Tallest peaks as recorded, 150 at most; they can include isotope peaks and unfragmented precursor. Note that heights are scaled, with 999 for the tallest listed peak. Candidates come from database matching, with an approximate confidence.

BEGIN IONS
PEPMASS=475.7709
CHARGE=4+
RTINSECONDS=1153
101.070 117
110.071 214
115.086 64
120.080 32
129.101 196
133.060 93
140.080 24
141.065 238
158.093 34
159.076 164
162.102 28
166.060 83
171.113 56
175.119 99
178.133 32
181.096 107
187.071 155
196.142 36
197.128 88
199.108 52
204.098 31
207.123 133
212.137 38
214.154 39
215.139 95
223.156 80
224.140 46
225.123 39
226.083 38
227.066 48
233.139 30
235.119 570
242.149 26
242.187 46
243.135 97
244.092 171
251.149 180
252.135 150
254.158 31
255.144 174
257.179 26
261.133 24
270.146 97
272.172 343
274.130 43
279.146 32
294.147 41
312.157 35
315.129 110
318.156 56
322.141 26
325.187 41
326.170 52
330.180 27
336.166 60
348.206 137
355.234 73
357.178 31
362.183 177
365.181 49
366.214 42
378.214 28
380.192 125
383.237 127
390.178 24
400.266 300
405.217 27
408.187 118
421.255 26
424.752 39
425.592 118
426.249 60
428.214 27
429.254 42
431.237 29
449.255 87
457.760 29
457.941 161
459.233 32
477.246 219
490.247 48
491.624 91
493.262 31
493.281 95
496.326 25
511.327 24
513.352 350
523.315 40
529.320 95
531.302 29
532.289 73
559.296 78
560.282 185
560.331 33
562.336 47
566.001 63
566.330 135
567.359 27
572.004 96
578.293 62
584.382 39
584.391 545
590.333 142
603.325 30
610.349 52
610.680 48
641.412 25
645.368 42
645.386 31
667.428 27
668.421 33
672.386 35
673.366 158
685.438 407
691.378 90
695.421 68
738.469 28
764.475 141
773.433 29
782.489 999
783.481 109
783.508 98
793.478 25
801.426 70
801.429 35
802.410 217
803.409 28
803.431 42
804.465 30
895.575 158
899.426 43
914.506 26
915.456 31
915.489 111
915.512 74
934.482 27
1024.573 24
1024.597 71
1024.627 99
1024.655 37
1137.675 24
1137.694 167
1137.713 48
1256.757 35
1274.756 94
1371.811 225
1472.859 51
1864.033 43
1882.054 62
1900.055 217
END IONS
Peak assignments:
175.12 y1 +R
272.17 y2 +P
400.27 y3 +K
513.35 y4 +I
257.18 y4(2+)
584.39 y5 +A
685.44 y6 +T
782.49 y7 +P
895.58 y8 +I
1137.69 y10 +LE
1274.76 y11 +H
425.59 y11(3+)
1371.81 y12 +P
457.94 y12(3+)
1472.86 y13 +T
491.62 y13(3+)
793.48 y14(2+) +L
529.32 y14(3+)
572.00 y15(3+) +Q
429.25 y15(4+)
610.35 y16(3+) +D
187.07 b2 +AD
315.13 b3 +Q
428.21 b4 +L
158.09 y1-17
255.14 y2-17
383.24 y3-17
496.33 y4-17
567.36 y5-17
667.43 y6-18
764.48 y7-18
1256.76 y11-18
159.08 a2
1900.06 p
171.11 internal-TP-28
181.10 internal-TP-18
197.13 internal-LT-18
199.11 internal-TP
207.12 internal-PH-28
214.15 internal-QL-28
215.14 internal-LT
223.16 internal-HL-28
225.12 internal-LE-18
235.12 internal-PH
242.15 internal-QL
242.19 internal-IK
243.14 internal-LE
244.09 internal-DQ
251.15 internal-HL
252.14 internal-PTA-18
270.15 internal-PTA
318.16 internal-TPH-18
336.17 internal-TPH
357.18 internal-DQL
362.18 internal-HLE-18
380.19 internal-HLE
477.25 internal-PHLE
493.28 internal-HLEI
511.33 internal-PTAIK
590.33 internal-PHLEI
101.07 immonium Q
110.07 immonium H
610.68 y16(3+) isotope
Match: ADQLTPHLEIPTAIKPR, 99%
Modified residues: none; Chemical formula: C85H142N24O25; Calculated monoisotopic mass: 1899.0578 Da; Intensity explained: 64%; Backbone bonds with an ion: 15 of 16; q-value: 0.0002; Observed mass: 1899.054 Da; Residues whose order the peaks leave open: L8-E9

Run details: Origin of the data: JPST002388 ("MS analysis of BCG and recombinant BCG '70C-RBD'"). Sample conditions: organism: Mycobacterium bovis BCG; medium: Sauton medium; extract: SDS-PAGE gel band, in-gel trypsin digest. Peptides were produced with trypsin as the protease. The spectra were recorded on TripleTOF 5600.